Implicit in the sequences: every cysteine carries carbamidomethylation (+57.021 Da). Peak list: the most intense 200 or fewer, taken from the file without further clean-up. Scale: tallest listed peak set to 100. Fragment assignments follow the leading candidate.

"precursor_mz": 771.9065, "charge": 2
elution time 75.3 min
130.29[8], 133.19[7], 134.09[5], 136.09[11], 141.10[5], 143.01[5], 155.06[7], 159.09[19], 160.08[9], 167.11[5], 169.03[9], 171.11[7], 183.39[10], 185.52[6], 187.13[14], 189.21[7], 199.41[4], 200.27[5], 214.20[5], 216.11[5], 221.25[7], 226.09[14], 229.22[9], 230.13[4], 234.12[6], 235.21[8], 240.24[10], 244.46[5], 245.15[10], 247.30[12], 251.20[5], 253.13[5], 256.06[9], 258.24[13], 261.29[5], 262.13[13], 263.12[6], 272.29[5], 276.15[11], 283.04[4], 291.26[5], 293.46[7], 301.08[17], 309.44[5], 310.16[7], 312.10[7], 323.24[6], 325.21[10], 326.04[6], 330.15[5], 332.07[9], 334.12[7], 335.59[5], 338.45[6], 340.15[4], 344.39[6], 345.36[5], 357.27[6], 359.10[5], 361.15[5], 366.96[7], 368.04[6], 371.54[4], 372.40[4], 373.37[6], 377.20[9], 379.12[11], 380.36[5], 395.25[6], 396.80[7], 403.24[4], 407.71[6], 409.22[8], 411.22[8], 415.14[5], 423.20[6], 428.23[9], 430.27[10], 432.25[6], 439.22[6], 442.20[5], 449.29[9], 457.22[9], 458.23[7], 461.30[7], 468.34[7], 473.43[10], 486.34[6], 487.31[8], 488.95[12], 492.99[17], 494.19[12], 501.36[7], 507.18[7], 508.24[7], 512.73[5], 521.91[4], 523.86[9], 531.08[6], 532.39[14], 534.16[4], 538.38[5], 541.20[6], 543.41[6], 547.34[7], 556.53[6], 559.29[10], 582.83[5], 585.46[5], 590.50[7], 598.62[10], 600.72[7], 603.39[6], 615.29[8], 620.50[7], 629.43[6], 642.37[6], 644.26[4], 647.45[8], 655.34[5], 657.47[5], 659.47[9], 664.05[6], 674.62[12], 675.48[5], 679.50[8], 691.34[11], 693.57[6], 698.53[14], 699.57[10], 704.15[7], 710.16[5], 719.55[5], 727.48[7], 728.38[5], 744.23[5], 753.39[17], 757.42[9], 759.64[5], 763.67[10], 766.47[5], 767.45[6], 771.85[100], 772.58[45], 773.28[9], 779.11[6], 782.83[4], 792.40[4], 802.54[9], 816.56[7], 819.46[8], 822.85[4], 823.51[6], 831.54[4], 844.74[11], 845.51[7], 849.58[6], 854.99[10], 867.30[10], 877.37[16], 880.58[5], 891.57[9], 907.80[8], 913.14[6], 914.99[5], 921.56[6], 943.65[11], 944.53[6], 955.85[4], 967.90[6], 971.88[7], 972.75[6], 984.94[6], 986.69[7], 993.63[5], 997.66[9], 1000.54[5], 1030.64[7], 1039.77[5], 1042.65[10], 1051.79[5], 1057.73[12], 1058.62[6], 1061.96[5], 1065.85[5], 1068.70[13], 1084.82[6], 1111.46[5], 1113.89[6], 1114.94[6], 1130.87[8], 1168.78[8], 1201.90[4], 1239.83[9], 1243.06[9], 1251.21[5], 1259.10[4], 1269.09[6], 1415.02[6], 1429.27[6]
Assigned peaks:
159.09  W immonium
276.15  y2
283.04  b3-H2O
301.08  b3
430.27  b4
486.34  y4
501.36  b5
521.91  y9²⁺
543.41  y5
943.65  y8
944.53  y8 isotope
1000.54  b9
1042.65  y9
1113.89  y10
1114.94  y10 isotope
Peptide call: GGWEAVRPFGPLEK
Reliability: 0.90
Close rivals: none
Formula: C72H107N19O19 | Theoretical neutral mass: 1541.7991 Da | Error: -0.4 ppm | Share of listed intensity explained: 8% | Organism: Deinococcus radiodurans | Neutral mass: 1541.798 Da | Order not fixed by the main ion series: G1-W3, R7-F9, P11-L12, E13-K14

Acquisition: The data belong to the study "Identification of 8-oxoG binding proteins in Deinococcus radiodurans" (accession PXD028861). Sampled organism(s): Deinococcus radiodurans R1 = ATCC 13939 = DSM 20539. Conditions of this sample: strain: R1 (ATCC 13939); material: whole-cell lysate; genotype: wild type; treatment: 8-oxoG-modified RNA bait; medium: TGY; time: harvested at OD600 0.8; extract: RNA affinity pull-down eluate. The sample was digested using trypsin. Acquired with HCD fragmentation. Low-resolution MS/MS; allow 0.5 m/z on fragment masses.